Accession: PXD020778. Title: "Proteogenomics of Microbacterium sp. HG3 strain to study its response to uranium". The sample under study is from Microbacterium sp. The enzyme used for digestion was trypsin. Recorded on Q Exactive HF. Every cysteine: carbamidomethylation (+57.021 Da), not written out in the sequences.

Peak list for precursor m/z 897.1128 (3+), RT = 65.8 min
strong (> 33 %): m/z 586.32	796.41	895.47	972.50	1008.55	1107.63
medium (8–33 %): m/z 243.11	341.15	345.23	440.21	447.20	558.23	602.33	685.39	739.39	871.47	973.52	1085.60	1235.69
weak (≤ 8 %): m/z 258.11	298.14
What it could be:
1. LQNDANQLWENQQVLVGHAADVAR [90%]
Modifications: none; Molecular formula: C115H181N37O38; Matched intensity: 55%; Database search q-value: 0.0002; Order not fixed by the main ion series: L1-Q12, A19-D21, V22-R24
Interpreted peaks:
internal QN 243.11
internal AAD 258.11
y3 345.23
internal WENQ 558.23
y6 602.33
y7 739.39
y8 796.41
y9 895.47
y10 1008.55
y11 1107.63
y12 1235.69